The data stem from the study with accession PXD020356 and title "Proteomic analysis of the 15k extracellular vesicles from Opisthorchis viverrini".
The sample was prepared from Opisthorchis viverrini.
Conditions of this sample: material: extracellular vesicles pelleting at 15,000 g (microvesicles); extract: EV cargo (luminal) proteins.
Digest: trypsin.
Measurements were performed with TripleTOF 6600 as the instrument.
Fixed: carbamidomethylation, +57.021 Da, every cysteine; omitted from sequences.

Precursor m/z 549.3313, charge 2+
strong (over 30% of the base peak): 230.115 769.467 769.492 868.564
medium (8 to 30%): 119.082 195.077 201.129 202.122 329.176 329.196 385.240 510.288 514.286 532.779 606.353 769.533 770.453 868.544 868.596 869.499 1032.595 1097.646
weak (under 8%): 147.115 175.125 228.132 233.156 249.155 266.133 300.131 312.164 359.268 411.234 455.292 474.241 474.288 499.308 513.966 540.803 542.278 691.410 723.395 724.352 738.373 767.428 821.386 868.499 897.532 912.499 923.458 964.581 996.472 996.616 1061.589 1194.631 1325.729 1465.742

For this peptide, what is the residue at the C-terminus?
K = lysine.

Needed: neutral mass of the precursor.
1096.648 Da, obtained as 2 × (m/z − 1.00728).

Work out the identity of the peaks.
147.115 y1; 359.268 y3; 769.492 y7; 385.240 y7 2+; 868.544 y8; 996.616 y9; 230.115 b2; 329.176 b3; 202.122 a2; 455.292 internal LEVI

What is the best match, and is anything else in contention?
TQVPALEVIK (prob. 95%)

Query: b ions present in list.
b2 and b3.

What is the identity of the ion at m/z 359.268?
m/z 359.268, ion y3, the last 3 residues (VIK), charge 1+.

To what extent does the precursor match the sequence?
The calculated m/z equals 549.3319; accordingly, the error equals -1.1 ppm.

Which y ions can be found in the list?
y1, y3, y7, y8 and y9.